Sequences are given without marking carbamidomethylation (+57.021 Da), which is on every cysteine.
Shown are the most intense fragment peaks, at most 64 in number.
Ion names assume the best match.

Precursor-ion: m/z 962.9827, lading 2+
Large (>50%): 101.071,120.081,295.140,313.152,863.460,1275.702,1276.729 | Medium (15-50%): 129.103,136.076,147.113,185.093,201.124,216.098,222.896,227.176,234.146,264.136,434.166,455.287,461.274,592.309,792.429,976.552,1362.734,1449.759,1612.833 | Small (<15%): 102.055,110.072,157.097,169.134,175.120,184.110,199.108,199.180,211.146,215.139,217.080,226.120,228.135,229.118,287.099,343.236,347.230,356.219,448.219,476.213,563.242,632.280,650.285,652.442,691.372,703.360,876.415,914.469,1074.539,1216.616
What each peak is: 147.11 is y1, 234.15 is y2, 347.23 is y3, 461.27 is y4, 592.31 is y5, 792.43 is y7, 863.46 is y8, 976.55 is y9, 1275.70 is y12, 1362.73 is y13, 1449.76 is y14, 1612.83 is y15, 914.47 is y17++, 185.09 is b2, 313.15 is b3, 476.21 is b4, 563.24 is b5, 650.29 is b6, 129.10 is y1-H2O, 295.14 is b3-H2O, 157.10 is a2, 448.22 is a4, 199.11 is PT internal, 201.12 is TV internal, 215.14 is TI internal, 216.10 is SQ internal, 228.14 is NL internal, 101.07 is imm. Q, 136.08 is imm. Y
Match: PSQYSSPTTIATVMNLSK (confidence 90%)
Modified residues: none | Chemical formula: C83H137N21O29S | Matched intensity: 67% | Bonds covered: 14 of 17 | Protein match: Peroxisomal bifunctional enzyme (EHHADH, Q08426) | Taxon: Homo sapiens | Stretches of unproven order: P7-T9, T12-V13

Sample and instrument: Sample: Homo sapiens. Sample details: material: liver tissue; method: LC-MS/MS, Q Exactive HF. The spectra were recorded with HCD fragmentation.